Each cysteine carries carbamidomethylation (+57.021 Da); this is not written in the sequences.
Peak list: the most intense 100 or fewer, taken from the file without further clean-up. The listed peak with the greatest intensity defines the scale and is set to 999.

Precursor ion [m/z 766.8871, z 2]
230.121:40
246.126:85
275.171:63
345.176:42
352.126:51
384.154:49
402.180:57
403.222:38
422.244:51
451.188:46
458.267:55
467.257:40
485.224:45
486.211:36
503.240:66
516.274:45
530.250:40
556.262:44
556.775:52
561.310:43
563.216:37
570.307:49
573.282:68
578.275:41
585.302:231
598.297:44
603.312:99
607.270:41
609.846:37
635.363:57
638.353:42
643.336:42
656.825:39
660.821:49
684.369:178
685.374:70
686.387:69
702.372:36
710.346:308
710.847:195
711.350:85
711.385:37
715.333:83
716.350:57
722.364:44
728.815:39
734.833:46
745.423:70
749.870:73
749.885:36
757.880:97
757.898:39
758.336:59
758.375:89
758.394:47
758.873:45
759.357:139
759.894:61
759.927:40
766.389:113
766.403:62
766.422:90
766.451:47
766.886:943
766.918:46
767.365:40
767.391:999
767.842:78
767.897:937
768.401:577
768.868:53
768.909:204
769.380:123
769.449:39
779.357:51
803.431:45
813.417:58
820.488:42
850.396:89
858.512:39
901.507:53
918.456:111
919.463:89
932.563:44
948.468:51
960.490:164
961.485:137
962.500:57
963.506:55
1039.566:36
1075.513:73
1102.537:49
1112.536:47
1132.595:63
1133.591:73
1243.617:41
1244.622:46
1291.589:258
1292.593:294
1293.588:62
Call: LKSEDFEVYFAGK 99%
Modified residues: none
Calculated mass: 1531.7559 Da
Precursor error: +2.5 ppm
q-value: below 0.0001
Neutral mass: 1531.760 Da
Order taken from the database: S3-E4, A11-K13
Fragment annotation: y3 275.17; y4 422.24; y5 585.30; y6 684.37; y7 813.42; y8 960.49; y9 1075.51; y11 1291.59; y12²⁺ 710.35; b4 458.27; b5 573.28; b8 948.47; b9²⁺ 556.26; precursor-H2O²⁺ 757.88; precursor²⁺ 766.89; int(KSE) 345.18; y6+i 685.37; y12²⁺+i 710.85; y12²⁺+2i 711.35; precursor-H2O²⁺+i 758.38; precursor-H2O²⁺+2i 758.87; precursor²⁺+i 767.39; precursor²⁺+2i 767.90; precursor²⁺+3i 768.40; y8+i 961.49; y11+i 1292.59; y11+2i 1293.59

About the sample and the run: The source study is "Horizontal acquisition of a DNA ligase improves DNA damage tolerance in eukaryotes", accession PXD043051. The sample material stems from Adineta vaga. The sample: material: whole animal soluble protein extract. The proteins underwent trypsin digestion. The measurements were made on timsTOF Pro.